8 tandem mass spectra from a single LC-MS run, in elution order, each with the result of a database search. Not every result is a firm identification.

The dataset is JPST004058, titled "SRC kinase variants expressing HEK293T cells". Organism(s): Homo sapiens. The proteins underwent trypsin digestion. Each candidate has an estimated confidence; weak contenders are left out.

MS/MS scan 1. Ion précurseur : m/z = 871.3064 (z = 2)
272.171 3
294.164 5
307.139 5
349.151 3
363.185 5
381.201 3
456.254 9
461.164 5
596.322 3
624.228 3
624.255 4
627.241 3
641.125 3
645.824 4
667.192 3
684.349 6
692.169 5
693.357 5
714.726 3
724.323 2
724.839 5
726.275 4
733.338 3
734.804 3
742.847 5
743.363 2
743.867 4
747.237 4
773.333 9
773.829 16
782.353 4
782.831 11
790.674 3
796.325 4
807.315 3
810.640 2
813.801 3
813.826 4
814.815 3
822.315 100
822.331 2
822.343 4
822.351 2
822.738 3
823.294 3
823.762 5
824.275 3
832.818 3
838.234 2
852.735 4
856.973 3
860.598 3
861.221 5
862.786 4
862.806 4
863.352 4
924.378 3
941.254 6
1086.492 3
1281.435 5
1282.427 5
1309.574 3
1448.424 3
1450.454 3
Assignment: RHS(ph)PS(ph)RS(ph)AS(ph)PSPR 0.55 or RHS(ph)PSRS(ph)AS(ph)PS(ph)PR 0.10
Assigned peaks for the first candidate: y2 +PR = 272.171, y4 +PS = 456.254, y10 = 1281.435, y11 +S(ph) = 1448.424, b2 +RH = 294.164, b3 +S(ph) = 461.164, b3-98 = 363.185, b5-98 = 627.241, precursor-98^2 = 822.315, precursor-17^2 = 862.786

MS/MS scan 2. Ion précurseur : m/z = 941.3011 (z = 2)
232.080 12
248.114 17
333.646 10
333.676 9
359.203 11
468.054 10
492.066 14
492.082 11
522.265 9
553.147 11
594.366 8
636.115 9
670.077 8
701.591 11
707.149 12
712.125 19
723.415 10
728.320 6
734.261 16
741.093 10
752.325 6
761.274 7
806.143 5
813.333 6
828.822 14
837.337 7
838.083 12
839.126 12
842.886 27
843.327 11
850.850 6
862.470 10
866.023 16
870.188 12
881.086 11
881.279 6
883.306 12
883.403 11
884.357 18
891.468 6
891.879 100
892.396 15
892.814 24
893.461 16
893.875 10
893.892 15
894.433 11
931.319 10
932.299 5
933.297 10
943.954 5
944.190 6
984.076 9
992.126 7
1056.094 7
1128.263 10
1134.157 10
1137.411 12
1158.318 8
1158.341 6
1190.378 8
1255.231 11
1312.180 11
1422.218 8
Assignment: DY(ph)GHS(ph)S(ph)SRDDYPSR 0.20 or DY(ph)GHSS(ph)S(ph)RDDYPSR 0.20 or DY(ph)GHS(ph)SS(ph)RDDYPSR 0.15
Assigned peaks for the first candidate: y3 +PSR = 359.203, y4 +Y = 522.265, y6 +DD = 752.325, b4 = 553.147, precursor-18^2 = 932.299

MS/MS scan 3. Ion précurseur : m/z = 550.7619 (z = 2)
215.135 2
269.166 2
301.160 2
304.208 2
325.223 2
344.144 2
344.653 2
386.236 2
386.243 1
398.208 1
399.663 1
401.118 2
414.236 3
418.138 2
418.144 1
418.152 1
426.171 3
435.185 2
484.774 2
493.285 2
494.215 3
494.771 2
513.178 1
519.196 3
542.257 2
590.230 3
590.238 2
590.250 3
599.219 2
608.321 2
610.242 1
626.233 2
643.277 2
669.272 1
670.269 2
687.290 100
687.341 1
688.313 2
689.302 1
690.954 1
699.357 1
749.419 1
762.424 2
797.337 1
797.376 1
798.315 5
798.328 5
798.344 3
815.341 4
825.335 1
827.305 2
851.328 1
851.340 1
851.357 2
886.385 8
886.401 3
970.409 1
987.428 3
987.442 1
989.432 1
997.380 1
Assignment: LTAQPATY(ph)R 0.99
Intensity explained: 68%
Species: Homo sapiens
Peptide ends: one end was not made by the enzyme
Assigned peaks: y2 +Y(ph)R = 418.152, y3 +T = 519.196, y4 +A = 590.230, y5 +P = 687.290, y5^2 = 344.144, y6 +Q = 815.341, y7 +A = 886.385, y8 +T = 987.428, y8^2 = 494.215, b2 +LT = 215.135, b4 +AQ = 414.236, y2-17 = 401.118, y5-18 = 669.272, y5-17 = 670.269, y6-18 = 797.337, y6-17 = 798.315, y6-17^2 = 399.663, y7-17^2 = 435.185, y8-17 = 970.409, b5-18 = 493.285, precursor-17^2 = 542.257

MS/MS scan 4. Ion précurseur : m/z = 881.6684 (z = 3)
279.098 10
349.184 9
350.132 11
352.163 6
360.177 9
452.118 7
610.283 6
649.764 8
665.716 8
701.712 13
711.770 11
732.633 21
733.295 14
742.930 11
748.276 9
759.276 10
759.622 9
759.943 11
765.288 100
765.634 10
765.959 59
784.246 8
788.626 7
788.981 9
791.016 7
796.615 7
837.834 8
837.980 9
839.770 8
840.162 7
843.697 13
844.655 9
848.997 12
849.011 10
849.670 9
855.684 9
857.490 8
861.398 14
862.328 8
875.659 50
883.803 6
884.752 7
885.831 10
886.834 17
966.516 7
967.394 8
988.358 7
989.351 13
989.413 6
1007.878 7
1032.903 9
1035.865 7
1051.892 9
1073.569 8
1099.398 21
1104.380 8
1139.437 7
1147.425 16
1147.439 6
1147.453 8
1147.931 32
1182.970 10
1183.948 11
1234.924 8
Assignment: DYAPPPRDY(ph)TY(ph)RDY(ph)GHSSSR 0.40
Assigned peaks: y3 +SSR = 349.184, y8 = 988.358, y17^2 = 1147.425, y17^3 = 765.288, b2 +DY = 279.098, b3 +A = 350.132, b13^2 = 885.831, b15^2 +Y(ph)G = 1035.865, b16^2 +H = 1104.380, b19^2 +SSS = 1234.924, precursor-98^3 = 848.997, precursor-18^3 = 875.659, y17^2 isotope = 1147.931

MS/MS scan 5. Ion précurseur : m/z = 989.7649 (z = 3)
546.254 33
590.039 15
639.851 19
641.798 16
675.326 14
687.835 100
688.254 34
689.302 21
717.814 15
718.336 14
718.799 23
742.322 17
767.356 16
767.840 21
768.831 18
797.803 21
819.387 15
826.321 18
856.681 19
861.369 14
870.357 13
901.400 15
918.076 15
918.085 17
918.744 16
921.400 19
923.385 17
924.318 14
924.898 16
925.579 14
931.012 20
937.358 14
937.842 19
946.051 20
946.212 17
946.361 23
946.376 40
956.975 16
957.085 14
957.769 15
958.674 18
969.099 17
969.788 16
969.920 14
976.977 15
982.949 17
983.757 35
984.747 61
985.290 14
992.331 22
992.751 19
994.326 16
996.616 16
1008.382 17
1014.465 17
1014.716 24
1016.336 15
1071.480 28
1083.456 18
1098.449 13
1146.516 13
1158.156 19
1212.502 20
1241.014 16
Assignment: unidentified

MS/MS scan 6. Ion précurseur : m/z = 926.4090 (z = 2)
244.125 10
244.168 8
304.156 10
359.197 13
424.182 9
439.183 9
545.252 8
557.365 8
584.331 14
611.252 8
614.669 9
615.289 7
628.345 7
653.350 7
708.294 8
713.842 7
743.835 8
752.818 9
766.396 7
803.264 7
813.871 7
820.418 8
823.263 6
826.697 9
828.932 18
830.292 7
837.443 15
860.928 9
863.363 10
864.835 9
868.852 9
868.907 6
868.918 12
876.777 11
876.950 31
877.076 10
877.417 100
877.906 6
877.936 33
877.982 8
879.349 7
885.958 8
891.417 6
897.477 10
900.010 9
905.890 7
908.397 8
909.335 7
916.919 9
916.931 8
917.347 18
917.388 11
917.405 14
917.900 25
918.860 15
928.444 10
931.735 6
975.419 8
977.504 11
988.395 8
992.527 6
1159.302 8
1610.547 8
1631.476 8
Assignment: no peptide assigned

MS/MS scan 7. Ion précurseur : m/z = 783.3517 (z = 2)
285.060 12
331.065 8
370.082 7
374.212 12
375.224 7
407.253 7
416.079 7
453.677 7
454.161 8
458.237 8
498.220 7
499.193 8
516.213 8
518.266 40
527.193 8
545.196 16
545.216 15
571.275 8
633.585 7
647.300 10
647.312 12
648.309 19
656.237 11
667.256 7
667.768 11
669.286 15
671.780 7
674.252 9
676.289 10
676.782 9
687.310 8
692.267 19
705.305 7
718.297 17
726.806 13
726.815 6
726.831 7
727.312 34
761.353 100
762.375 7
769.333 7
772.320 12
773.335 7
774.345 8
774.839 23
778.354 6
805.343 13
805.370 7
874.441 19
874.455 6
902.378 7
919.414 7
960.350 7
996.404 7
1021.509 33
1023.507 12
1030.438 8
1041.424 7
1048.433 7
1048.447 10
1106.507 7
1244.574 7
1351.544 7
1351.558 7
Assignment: ITSY(ph)FLNEGSQAR 0.99
Intensity explained: 51%
Species: Homo sapiens
Assigned peaks: y3 +QAR = 374.212, y5 +GS = 518.266, y6 +E = 647.312, y7 +N = 761.353, y8 +L = 874.441, y9 +F = 1021.509, y11 +SY(ph) = 1351.558, y11^2 = 676.289, y12^2 +T = 726.815, b4 = 545.196, b5 +F = 692.267, b6 +L = 805.343, b7 +N = 919.414, b8 +E = 1048.433, y11-17^2 = 667.768, y12-17^2 = 718.297, b4-18 = 527.193, b5-18 = 674.252, b7-17 = 902.378, b8-18 = 1030.438, precursor-18^2 = 774.345, precursor-17^2 = 774.839

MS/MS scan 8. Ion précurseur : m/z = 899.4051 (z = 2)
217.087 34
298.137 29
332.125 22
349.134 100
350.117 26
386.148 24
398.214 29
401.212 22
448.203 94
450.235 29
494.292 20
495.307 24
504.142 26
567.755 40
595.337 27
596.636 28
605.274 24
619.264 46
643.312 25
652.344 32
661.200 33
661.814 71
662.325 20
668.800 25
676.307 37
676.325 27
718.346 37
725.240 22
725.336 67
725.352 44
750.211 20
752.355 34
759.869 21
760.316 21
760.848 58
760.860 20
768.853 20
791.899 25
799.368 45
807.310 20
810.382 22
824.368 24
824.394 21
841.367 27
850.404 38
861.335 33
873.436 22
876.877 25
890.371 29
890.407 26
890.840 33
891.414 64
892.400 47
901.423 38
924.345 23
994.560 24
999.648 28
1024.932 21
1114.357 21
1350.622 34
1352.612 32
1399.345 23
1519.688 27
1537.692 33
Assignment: VGSHITGGDIY(ph)GIVSEN 0.25
Assigned peaks: y3 +SEN = 349.134, y4 +V = 448.203, y7 +Y(ph)GI = 861.335, b7 = 652.344, b9 +GD = 824.394, b12^2 +IY(ph)G = 619.264, b13 +I = 1350.622, b14^2 +V = 725.336, b15^2 +S = 768.853, y16-17^2 = 841.367, b16-18^2 = 824.368, precursor-98^2 = 850.404, precursor-18^2 = 890.407